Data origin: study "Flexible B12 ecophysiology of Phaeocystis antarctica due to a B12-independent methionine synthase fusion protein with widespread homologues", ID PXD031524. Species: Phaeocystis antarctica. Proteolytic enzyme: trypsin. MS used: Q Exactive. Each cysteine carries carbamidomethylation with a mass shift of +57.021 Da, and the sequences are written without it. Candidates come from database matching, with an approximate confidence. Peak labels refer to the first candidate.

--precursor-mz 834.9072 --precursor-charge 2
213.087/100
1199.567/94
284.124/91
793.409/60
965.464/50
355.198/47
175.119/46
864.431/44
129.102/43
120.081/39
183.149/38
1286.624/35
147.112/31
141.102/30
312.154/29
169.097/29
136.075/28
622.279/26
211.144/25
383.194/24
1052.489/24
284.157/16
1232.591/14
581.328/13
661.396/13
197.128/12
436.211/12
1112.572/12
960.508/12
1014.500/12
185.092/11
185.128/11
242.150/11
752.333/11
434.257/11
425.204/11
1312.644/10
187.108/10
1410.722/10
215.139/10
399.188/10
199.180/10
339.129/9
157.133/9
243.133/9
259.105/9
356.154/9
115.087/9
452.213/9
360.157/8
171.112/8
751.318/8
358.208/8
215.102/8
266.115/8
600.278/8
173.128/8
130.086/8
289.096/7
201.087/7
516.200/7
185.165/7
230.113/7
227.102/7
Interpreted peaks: 284.124 is b3+, 793.409 is y7+, 355.198 is a4+, 129.102 is y1-H2O+, 120.081 is imm. F, 1286.624 is y12+, 147.112 is y1+, 141.102 is a2+, 312.154 is PDV internal, 169.097 is b2+, 383.194 is b4+, 581.328 is y5+, 1112.572 is y10+, 434.257 is y4+, 399.188 is PDVS internal, 452.213 is b5-H2O+, 360.157 is PDF internal, 266.115 is b3-H2O+, 130.086 is y1-NH3+
Likeliest peptide: APDVSSFTAPDFSSIK [very strong]
Modified residues: none
Error: -2.6 ppm
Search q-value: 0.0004
Protein: Uncharacterized protein (PANT1444_LOCUS16230, A0A7S0HU85)
Protein's organism: Phaeocystis antarctica
Measured neutral mass: 1667.800 Da